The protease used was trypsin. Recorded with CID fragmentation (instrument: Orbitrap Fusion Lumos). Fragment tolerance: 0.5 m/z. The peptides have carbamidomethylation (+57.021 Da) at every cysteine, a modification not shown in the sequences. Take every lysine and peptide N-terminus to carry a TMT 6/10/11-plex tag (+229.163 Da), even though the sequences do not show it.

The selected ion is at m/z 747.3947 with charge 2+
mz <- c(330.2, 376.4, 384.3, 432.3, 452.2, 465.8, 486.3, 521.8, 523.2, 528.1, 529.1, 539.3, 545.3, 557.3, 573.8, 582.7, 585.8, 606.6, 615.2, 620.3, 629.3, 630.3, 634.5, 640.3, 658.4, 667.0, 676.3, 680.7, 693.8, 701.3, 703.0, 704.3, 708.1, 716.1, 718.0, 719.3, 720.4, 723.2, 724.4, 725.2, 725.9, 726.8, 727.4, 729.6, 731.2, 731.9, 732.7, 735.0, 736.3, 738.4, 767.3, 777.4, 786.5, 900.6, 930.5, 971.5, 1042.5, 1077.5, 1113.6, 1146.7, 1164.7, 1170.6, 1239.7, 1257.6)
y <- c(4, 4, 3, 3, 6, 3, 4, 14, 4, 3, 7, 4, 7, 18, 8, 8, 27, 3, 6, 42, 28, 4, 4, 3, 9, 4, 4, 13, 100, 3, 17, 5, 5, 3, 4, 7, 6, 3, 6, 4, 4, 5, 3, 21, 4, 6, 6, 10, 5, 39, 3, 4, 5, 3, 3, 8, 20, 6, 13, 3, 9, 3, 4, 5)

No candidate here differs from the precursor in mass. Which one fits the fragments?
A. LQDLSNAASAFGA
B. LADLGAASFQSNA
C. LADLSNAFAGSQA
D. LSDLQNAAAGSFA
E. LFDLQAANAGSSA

D; LSDLQNAAAGSFA. Looking at matched b and y ions, we get 7 for A, 2 for B, 2 for C, 12 for D and 1 for E.

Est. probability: 99%
Marked peaks: y5 = 452.2; y6 = 523.2; b3 = 545.3; b4-H2O = 640.3; b4 = 658.4; parent-H2O^2 = 738.4; b5 = 786.5; b6 = 900.6; b7 = 971.5; b8 = 1042.5; b9 = 1113.6; b10 = 1170.6; b11-H2O = 1239.7; b11 = 1257.6